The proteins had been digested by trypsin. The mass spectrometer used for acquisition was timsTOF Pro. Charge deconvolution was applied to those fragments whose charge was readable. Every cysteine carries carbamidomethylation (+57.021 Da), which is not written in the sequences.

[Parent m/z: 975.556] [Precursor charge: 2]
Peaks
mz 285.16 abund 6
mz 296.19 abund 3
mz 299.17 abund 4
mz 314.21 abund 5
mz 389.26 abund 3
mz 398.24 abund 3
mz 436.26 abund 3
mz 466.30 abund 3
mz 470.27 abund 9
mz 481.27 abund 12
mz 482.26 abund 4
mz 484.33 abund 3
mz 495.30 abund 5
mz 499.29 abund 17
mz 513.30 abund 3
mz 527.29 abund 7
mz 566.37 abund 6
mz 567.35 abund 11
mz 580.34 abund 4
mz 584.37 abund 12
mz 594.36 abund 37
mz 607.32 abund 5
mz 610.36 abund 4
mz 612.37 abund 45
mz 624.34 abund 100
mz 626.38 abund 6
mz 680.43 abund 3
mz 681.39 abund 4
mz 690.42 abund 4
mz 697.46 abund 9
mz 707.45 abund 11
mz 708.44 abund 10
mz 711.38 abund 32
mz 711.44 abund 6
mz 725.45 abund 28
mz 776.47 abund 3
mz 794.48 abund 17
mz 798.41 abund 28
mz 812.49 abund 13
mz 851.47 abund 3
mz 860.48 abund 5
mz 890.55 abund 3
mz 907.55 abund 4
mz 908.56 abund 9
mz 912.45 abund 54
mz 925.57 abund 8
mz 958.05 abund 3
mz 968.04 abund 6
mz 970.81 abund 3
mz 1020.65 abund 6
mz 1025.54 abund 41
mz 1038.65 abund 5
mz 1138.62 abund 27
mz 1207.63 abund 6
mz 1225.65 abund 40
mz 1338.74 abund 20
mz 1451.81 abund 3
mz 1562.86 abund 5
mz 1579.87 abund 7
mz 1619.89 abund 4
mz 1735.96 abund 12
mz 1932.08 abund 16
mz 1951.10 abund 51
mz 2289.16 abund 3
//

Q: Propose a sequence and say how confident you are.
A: TLVGQLLSLLNSSPGPPTR 99%

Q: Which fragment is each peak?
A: y(6) (624.34) | y(9) (912.45) | b(6) (612.37) | y(10) (1025.54) | y(12) (1225.65) | b(6)-H2O (594.36) | y(7) (711.38) | b(7) (725.45) | y(8) (798.41) | y(11) (1138.62) | y(13) (1338.74) | b(5) (499.29) | b(8)-H2O (794.48) | b(8) (812.49) | y(17) (1735.96) | b(5)-H2O (481.27) | a(6) (584.37) | b(7)-H2O (707.45) | a(7) (697.46) | y(4) (470.27) | b(9) (925.57) | y(5) (527.29) | y(15) (1579.87) | b(10)-H2O (1020.65) | internal-VGQ (285.16) | y(12)-H2O (1207.63) | y(15)-NH3 (1562.86) | b(10) (1038.65) | b(3) (314.21) | y(6)-NH3 (607.32) | internal-GQL (299.17) | b(9)-H2O (907.55) | b(5)-NH3 (482.26) | y(16)-NH3 (1619.89) | internal-LVGQ (398.24) | b(3)-H2O (296.19) | y(14) (1451.81)